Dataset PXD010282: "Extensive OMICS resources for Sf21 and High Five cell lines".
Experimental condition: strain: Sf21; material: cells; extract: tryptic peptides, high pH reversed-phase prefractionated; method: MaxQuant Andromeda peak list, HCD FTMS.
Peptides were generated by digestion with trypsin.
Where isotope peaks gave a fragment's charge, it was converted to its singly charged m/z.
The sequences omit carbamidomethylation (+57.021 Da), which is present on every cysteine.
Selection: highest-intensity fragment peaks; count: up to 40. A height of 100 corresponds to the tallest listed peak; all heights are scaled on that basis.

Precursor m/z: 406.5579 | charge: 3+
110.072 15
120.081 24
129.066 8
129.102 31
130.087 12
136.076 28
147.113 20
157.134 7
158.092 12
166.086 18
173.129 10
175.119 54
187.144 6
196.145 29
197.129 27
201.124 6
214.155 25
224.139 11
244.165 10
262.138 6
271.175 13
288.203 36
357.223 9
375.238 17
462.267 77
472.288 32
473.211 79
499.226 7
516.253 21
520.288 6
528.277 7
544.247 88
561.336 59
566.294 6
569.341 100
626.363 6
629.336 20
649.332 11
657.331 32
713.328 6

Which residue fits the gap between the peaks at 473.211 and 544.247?
A residue mass of 71.037, that of alanine (A), matches the observed gap of 71.036.

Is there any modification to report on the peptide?
None.

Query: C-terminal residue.
R, arginine.

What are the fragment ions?
175.119 -> y1 | 288.203 -> y2 | 375.238 -> y3 | 462.267 -> y4 | 561.336 -> y5 | 473.211 -> b4 | 544.247 -> b5 | 657.331 -> b6 | 158.092 -> y1-NH3 | 271.175 -> y2-NH3 | 357.223 -> y3-H2O | 516.253 -> a5 | 629.336 -> a6 | 173.129 -> int(SL-CO) | 201.124 -> int(SL)

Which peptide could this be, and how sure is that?
SRNDAIVSSLR (confidence 0.99)